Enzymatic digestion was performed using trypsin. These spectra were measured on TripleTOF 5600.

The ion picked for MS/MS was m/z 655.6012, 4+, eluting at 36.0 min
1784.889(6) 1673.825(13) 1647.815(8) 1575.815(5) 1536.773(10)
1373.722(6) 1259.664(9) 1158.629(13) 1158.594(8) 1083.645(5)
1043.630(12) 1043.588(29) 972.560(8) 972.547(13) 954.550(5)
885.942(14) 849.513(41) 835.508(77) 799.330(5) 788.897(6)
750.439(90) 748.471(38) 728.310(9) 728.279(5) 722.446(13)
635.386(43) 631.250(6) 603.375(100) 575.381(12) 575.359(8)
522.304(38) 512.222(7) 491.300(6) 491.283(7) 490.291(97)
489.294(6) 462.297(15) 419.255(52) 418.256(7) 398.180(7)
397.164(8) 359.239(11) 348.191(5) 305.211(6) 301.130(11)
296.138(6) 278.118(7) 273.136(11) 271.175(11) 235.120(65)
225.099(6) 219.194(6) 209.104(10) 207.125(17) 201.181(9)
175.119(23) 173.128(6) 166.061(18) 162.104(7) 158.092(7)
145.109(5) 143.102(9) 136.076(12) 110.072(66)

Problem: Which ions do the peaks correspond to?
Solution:
mz,ion
175.119,y1 +R
359.239,y3 +AL
522.304,y4 +Y
635.386,y5 +I
748.471,y6 +I
835.508,y7 +S
418.256,y7++
972.560,y8 +H
1043.588,y9 +A
1158.629,y10 +N(deam)
1259.664,y11 +T
1373.722,y12 +N
1536.773,y13 +Y
1673.825,y14 +H
885.942,y15++ +P
419.255,b1 +(itraq8)-N
490.291,b2 +A
603.375,b3 +L
750.439,b4 +F
849.513,b5 +V
1083.645,b7 +PH
788.897,b11++
1647.815,b12 +A
1784.889,b13 +H
158.092,y1-NH3
271.175,y2-NH3
954.550,y8-H2O
462.297,a2
575.381,a3
722.446,a4
207.125,int. PH-CO
209.104,int. AH
225.099,int. HS
235.120,int. PH
273.136,int. HY-CO
301.130,int. HY
348.191,int. IYA
398.180,int. PHY
512.222,int. PHYN
110.072,imm(H)
136.076,imm(Y)
305.211,tag ion

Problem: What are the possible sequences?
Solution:
- (itraq8)-NALFVPHYNTN(deam)AHSIIYALR, 0.98